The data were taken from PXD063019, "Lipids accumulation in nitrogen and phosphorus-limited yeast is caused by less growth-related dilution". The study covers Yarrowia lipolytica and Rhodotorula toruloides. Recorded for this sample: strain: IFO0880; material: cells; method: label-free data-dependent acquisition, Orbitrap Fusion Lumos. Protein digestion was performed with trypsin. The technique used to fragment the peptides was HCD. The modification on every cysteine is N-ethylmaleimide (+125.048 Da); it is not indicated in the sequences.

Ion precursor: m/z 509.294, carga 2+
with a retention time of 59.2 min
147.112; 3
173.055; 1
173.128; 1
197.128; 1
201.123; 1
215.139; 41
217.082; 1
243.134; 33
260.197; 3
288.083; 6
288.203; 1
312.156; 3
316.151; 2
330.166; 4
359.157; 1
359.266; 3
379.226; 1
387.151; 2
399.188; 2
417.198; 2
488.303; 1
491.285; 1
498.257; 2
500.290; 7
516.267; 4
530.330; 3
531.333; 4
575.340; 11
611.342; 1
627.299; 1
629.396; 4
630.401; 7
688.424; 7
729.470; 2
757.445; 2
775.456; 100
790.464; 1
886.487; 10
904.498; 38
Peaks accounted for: y1 (147.11); int(SL-28) (173.13); int(SL) (201.12); a2 (215.14); int(ES) (217.08); b2 (243.13); y2 (260.20); b3-18 (312.16); int(SEV) (316.15); b3 (330.17); y3 (359.27); y7-18^2 (379.23); int(ESLS) (417.20); y4 (488.30); prec-18^2 (500.29); y5 (575.34); y6 (688.42); y7-18 (757.45); y7 (775.46); y8-18 (886.49); y8 (904.50)
Ranking:
- IESLSEVLK (high, 99%)
Modifications: none; Formula: C45H80N10O16; Theoretical neutral mass: 1016.5754 Da; Matched intensity: 86%; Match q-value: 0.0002; Order not shown by the fragments: none